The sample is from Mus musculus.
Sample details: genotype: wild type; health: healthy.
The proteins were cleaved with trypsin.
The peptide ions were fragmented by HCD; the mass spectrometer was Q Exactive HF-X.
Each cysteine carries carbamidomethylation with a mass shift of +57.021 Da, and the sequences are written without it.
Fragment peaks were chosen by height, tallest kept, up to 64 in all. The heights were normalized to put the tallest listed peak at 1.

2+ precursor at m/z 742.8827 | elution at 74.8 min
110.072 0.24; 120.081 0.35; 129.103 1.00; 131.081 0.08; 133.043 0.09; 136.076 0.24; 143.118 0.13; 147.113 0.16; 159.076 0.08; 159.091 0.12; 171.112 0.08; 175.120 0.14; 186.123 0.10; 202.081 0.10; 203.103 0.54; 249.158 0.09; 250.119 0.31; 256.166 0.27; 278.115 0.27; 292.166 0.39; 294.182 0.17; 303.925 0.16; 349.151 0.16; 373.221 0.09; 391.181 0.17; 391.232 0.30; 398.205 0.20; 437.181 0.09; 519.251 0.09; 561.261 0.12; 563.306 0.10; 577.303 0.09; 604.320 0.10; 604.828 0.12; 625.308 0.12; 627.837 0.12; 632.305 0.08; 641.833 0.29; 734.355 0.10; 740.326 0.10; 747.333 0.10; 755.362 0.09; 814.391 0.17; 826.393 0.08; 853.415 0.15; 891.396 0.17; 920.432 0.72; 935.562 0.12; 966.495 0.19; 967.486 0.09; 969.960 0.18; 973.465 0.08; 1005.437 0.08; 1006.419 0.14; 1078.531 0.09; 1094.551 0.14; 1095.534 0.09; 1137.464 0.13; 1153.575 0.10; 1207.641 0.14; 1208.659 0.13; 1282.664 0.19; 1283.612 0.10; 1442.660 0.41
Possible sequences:
1. NYLQLLDRHEPS - confident
Mods: none
Molecular formula: C65H101N19O21
Calculated mass: 1483.7419 Da
Mass error: +6.0 ppm
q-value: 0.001
Protein: Insulin-like peptide INSL5 (Insl5, Q9WUG6)
Measured neutral mass: 1483.751 Da
Stretches of unproven order: N1-Y2, R8-H9, P11-S12
Fragment assignments: 203.10 -> y2, 625.31 -> y5, 740.33 -> y6, 853.42 -> y7, 966.50 -> y8, 1094.55 -> y9, 1207.64 -> y10, 604.32 -> y10^2, 278.12 -> b2, 519.25 -> b4, 577.30 -> b9^2, 1282.66 -> b10, 641.83 -> b10^2, 250.12 -> a2, 734.36 -> p-NH3^2, 110.07 -> Imm-H, 136.08 -> Imm-Y